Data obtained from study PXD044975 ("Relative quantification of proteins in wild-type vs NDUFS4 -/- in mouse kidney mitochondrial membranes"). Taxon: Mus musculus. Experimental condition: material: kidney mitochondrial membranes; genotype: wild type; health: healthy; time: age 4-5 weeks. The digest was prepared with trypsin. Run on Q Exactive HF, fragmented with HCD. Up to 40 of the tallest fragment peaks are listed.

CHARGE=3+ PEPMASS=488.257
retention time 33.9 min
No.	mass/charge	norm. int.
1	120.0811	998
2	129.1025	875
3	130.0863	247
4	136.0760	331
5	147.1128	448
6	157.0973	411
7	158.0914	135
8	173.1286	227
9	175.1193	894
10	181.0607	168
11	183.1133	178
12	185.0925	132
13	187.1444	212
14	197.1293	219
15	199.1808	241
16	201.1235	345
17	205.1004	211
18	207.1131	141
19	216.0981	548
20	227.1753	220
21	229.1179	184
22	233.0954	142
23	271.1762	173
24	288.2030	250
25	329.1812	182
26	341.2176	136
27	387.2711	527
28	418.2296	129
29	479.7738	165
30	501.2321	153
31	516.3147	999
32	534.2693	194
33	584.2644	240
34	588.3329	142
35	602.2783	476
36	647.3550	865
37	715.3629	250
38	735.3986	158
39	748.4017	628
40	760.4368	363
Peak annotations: y1 +R (175.12), y2 +L (288.20), y3 +V (387.27), y4 +E (516.31), y5 +M (647.36), y6 +T (748.40), b3 +KAE (329.18), b5 +GD (501.23), b6 +T (602.28), b7 +L (715.36), y1-NH3 (158.09), y2-NH3 (271.18), b2-NH3 (183.11), b4-NH3 2+ (185.09), b6-H2O (584.26), int EV-CO (201.12), int TM-CO (205.10), int EV (229.12), int TM (233.10)
Peptide call: KAEGDTLTMEVLR
Certainty: very strong, 99%
Molecular formula: C61H107N17O22S
Calculated monoisotopic mass: 1461.7497 Da
Share of listed intensity explained: 51%
Species: Mus musculus
Neutral mass: 1461.749 Da
Residues the ladder does not order: K1-E3, G4-D5